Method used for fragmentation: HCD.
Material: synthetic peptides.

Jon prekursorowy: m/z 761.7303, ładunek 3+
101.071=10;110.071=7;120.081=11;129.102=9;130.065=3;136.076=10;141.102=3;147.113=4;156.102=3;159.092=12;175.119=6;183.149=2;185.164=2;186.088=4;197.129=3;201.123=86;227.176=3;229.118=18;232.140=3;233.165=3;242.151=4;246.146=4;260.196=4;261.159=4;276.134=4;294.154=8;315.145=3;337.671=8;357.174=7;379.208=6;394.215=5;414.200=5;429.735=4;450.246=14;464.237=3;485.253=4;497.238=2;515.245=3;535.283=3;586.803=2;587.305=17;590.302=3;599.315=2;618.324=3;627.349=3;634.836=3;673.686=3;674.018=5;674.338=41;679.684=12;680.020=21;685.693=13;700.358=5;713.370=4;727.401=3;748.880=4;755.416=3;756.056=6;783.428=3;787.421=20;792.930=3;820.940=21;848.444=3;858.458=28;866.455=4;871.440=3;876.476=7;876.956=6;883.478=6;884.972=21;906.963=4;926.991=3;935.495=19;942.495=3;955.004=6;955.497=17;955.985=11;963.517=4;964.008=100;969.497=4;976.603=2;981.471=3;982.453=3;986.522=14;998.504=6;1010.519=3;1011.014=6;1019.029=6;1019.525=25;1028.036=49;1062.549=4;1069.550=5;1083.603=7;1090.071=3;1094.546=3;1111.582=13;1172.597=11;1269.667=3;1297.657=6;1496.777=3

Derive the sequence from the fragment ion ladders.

The precursor is at m/z 761.7303, its charge is 3+, and its neutral mass is 2282.169 Da.

y series (read from the C-terminus; start 19.018, water plus a proton):
y1 175.119: +156.101 = R
y2 232.140: +57.021 = G
y3 379.208: +147.068 = F
y4 450.246: +71.038 = A
y5 587.305: +137.059 = H
y6 674.338: +87.033 = S
y7 787.421: +113.083 = L/I
y8 858.458: +71.037 = A
y9 986.522: +128.064 = Q
y10 1172.597: +186.075 = W
Remaining mass between the last y ion and MH+: 1110.58 = a gap, not read here

The b ions, taken from the N-terminus, build up from a proton (1.007):
b2 229.118: +228.111 = perhaps D + L/I, or E + V, or M + P (order unknown)
b3 357.174: +128.056 = Q
b4 414.200: +57.026 = G
b5 515.245: +101.045 = T
b? 998.504: +483.259 = a gap, not read here
b? 1111.582: +113.078 = L/I
b? 1297.657: +186.075 = W

Sequence with mass gaps: <gap 228.111>QGT<gap 483.259>LWQALSHAFGR. L is written for L/I.

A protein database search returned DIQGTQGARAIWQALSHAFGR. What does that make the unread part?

228.111 = DI (calculated 228.111)
483.259 = QGARA (calculated 483.255)
The whole peptide comes to 2282.167 Da, against 2282.169 measured.

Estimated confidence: 0.99
Peak labels: 101.07 is imm(Q), 110.07 is imm(H), 120.08 is imm(F), 159.09 is imm(W), 175.12 is y1, 186.09 is internal-QG, 201.12 is a2, 229.12 is b2, 232.14 is y2, 242.15 is internal-IQ, 276.13 is internal-AFG, 294.15 is y5^2+, 315.15 is internal-WQ, 337.67 is y6^2+, 357.17 is b3, 379.21 is y3, 394.22 is y7^2+, 414.20 is b4, 429.74 is y8^2+, 450.25 is y4, 464.24 is b9^2+, 485.25 is y9-NH3^2+, 497.24 is b5-H2O, 515.25 is b5, 586.80 is y10^2+, 587.31 is y5, 634.84 is y11-NH3^2+, 674.34 is y6, 685.69 is y19^3+, 713.37 is b13^2+, 748.88 is b14^2+, 756.06 is parent-NH3^3+, 783.43 is y14-H2O^2+, 787.42 is y7, 820.94 is y15^2+, 858.46 is y8, 884.97 is y16^2+, 926.99 is y17-NH3^2+, 935.50 is y17^2+, 955.00 is y18-H2O^2+, 955.50 is y18-NH3^2+, 964.01 is y18^2+, 969.50 is y9-NH3, 981.47 is b10-NH3, 986.52 is y9, 998.50 is b10, 1019.03 is y19-H2O^2+, 1019.53 is y19-NH3^2+, 1028.04 is y19^2+, 1111.58 is b11, 1172.60 is y10, 1269.67 is a12, 1297.66 is b12, 1496.78 is b14